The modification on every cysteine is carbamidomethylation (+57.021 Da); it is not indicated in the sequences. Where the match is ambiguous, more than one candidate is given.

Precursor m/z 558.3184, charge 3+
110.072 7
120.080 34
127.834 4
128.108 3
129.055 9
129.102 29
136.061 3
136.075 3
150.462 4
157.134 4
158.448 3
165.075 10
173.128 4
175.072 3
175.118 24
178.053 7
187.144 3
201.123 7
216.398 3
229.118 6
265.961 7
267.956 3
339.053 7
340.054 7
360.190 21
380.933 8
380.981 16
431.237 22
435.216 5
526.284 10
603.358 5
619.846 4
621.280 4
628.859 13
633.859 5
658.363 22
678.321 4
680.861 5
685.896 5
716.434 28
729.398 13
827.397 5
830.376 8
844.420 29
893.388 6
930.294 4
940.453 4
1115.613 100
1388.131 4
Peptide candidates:
* M[Oxidation]KTLLIIDANLGQAR - 0.99
PTMs: oxidation on M1
Monoisotopic mass: 1671.9342 Da
Intensity explained: 27%
Backbone bonds with an ion: 7 of 14
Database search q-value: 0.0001
Taxon: Escherichia coli
Precursor neutral mass: 1671.933 Da
Order taken from the database: M1-L5, N10-L11, G12-A14
Peak annotations:
175.12: y1
431.24: y4
603.36: b5
658.36: y6
716.43: b6
729.40: y7
827.40: y8-NH3
844.42: y8

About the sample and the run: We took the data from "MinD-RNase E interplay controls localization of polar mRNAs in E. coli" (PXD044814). The analysed material came from Escherichia coli. Experimental condition: strain: chi1488 (minicell-producing); material: minicells (cell poles); extract: anti-GFP pull-down of MS2-GFP-bound RNA, on-bead tryptic digest. Cleavage enzyme: trypsin. Mass spectrometer used: Q Exactive Plus. Fragment peaks have been charge-reduced to 1+ wherever their charge could be determined.